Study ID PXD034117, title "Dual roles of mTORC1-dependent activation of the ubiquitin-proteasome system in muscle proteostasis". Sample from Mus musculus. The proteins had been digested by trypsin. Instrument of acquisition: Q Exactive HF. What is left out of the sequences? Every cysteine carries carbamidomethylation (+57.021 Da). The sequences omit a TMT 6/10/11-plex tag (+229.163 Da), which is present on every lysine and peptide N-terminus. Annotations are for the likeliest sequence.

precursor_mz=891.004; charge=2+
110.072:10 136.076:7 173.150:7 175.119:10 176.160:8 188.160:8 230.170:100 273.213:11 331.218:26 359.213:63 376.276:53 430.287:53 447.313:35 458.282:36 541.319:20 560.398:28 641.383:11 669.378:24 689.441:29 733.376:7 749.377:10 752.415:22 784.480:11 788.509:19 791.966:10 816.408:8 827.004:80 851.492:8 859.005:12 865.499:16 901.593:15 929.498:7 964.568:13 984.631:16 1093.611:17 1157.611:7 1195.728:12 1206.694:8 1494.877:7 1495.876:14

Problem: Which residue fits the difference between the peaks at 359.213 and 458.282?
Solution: Delta = 99.069; match: valine (V) (residue mass 99.068).

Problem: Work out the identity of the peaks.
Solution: y1 = 376.276, y2 = 447.313, y3 = 560.398, y4 = 689.441, y5 = 788.509, y6 = 901.593, b1 = 359.213, b2 = 458.282, b4 = 733.376, y7-CH4SO = 984.631, b3-CH4SO = 541.319, b4-CH4SO = 669.378, b5-CH4SO = 816.408, b6-CH4SO = 929.498, b8-CH4SO = 1157.611, a1 = 331.218, a2 = 430.287, prec-CH4SO^2+ = 859.005, intact tag = 230.170

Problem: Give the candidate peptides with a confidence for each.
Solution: EVM(ox)QM(ox)LVELAK
Match probability: 99%

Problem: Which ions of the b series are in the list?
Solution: b1, b2 and b4.

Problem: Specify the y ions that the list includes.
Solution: y1, y2, y3, y4, y5 and y6.